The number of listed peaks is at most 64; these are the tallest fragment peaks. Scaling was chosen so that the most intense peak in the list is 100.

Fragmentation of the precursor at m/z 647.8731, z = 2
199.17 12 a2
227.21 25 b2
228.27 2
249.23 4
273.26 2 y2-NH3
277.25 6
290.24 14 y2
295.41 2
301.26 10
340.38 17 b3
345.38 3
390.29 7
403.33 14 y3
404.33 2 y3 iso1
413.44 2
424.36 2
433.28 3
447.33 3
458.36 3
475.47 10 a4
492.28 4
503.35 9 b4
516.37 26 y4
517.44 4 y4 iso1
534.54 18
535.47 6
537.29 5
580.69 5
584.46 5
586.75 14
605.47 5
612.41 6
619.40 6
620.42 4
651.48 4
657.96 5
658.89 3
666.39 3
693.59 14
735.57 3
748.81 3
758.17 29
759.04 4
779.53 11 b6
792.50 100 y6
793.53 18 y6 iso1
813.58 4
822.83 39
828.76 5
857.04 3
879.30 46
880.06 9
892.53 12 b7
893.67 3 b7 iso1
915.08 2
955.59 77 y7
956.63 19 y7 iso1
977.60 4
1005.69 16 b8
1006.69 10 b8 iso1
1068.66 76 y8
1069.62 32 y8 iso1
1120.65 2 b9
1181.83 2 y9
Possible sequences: {"LLLYFEILDR": "99%"}
Mods: none | Precursor error: -1.3 ppm | Intensity explained: 63% | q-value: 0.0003 | Measured neutral mass: 1293.732 Da | Order not shown by the fragments: F5-E6

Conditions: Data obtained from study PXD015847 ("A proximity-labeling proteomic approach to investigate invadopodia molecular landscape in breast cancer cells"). Origin (species): Homo sapiens. Experimental condition: strain: MDA-MB-231; material: cells; extract: avidin pulldown of biotinylated proteins. Digested with trypsin. Spectra were acquired on LTQ Orbitrap Velos. Fragment tolerance: 0.5 m/z.